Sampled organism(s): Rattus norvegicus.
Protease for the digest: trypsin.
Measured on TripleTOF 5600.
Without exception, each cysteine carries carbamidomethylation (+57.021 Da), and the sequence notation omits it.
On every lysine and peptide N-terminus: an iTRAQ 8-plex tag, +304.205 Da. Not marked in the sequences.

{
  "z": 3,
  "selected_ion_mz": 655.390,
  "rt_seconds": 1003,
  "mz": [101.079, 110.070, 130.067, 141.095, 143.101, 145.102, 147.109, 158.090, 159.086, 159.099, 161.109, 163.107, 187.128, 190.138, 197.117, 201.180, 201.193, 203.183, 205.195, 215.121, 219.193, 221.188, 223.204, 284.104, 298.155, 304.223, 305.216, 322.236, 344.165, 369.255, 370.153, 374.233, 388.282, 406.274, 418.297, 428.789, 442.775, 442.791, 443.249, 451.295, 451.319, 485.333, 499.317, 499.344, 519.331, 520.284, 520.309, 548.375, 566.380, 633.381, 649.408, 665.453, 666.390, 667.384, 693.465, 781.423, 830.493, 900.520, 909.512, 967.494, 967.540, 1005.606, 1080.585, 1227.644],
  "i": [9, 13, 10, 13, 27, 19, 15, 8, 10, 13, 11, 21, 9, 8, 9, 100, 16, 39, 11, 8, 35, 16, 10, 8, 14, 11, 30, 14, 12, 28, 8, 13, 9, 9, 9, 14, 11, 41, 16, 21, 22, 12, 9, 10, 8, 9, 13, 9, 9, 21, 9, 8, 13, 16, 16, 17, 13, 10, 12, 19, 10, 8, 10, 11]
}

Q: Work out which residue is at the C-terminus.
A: Lysine, K.

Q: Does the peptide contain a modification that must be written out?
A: No, there is none to report.

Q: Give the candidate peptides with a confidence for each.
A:
  KFIWNSEK 99%

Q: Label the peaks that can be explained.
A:
369.255  b1++
442.791  b2++
451.319  y1
499.344  b3++
649.408  b5++
667.384  y3
781.423  y4
967.494  y5
1080.585  y6
1227.644  y7

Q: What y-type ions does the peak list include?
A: y1, y3, y4, y5, y6 and y7.